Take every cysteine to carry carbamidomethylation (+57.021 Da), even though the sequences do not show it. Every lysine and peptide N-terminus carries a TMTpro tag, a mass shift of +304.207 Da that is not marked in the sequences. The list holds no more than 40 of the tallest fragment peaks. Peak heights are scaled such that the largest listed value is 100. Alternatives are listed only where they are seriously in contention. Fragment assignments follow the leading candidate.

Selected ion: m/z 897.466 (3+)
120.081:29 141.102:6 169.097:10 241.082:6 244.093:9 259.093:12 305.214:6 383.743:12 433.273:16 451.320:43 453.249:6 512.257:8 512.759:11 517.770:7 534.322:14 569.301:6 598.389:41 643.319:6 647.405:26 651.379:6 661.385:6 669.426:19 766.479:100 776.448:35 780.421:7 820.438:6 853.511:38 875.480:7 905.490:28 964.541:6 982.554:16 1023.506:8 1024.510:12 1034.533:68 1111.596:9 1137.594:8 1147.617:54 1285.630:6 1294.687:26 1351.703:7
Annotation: Imm-F (120.081) | int(PA-CO) (141.102) | int(PA) (169.097) | int(EE-H2O) (241.082) | int(NE) (244.093) | int(EE) (259.093) | whole tag (305.214) | y(4)++ (383.743) | b(1) (433.273) | y(1) (451.320) | b(2) (534.322) | y(2) (598.389) | b(3) (647.405) | y(3) (669.426) | y(4) (766.479) | b(4) (776.448) | y(5) (853.511) | b(5) (905.490) | y(6)-H2O (964.541) | y(6) (982.554) | b(6) (1034.533) | y(7) (1111.596) | b(7) (1147.617) | b(8) (1294.687) | b(9) (1351.703)
Top candidate: QTLEEELFGNNEESPAFK
Estimated confidence: secure
Formula: C107[13C]14H186N24[15N]4O40 | Matched intensity: 86% | Bonds covered: 16 of 17 | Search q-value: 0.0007 | Protein: Rap1 GTPase-activating protein 2 (Rap1gap2, Q5SVL6) | Location: 252-269 | Taxon: Mus musculus | Neutral mass: 2689.376 Da | Residues whose order the peaks leave open: none

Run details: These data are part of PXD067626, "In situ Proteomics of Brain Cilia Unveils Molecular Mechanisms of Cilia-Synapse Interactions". The sample derives from Mus musculus. The sample: extract: streptavidin-enriched biotinylated proteins; fraction: fraction 4. Digestion enzyme: trypsin. Note that fragmentation was by HCD.